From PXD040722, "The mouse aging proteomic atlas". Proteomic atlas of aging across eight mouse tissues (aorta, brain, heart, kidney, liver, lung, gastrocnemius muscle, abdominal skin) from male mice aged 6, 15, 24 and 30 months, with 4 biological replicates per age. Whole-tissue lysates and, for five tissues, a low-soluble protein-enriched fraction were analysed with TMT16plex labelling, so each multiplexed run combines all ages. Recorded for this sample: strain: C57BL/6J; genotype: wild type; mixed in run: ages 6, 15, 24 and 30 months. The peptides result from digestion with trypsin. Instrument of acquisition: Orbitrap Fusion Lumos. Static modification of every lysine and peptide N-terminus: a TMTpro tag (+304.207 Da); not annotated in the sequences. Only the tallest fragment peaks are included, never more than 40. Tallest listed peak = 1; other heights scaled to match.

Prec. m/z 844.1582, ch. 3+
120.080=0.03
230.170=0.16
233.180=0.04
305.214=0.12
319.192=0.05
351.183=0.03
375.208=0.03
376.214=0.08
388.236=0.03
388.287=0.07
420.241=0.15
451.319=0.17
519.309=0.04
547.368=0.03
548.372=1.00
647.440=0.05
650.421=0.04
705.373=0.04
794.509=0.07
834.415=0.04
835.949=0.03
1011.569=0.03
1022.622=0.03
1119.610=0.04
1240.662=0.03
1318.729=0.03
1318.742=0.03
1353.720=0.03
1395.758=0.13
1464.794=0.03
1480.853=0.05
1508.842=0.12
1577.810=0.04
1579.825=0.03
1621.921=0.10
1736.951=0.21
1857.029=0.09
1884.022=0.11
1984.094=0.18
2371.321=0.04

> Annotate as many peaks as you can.
451.319 [y1 +K]; 548.372 [y2 +P]; 647.440 [y3 +V]; 794.509 [y4 +F]; 1022.622 [y6 +LD]; 420.241 [b1 +D]; 519.309 [b2 +V]; 705.373 [b4 +GE]; 834.415 [b5 +E]; 1395.758 [b7 +KE]; 1508.842 [b8 +L]; 1621.921 [b9 +L]; 1736.951 [b10 +D]; 1884.022 [b11 +F]; 1480.853 [a8]; 120.080 [immonium F]; 305.214 [tag ion]

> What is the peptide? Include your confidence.
1. DVGEEKELLDFVPK [0.99]

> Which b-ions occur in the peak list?
b1, b2, b4, b5, b7, b8, b9, b10 and b11.

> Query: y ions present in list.
y1, y2, y3, y4 and y6.

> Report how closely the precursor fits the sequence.
The theoretical value, m/z 844.1577, yields a relative error of +0.6 ppm.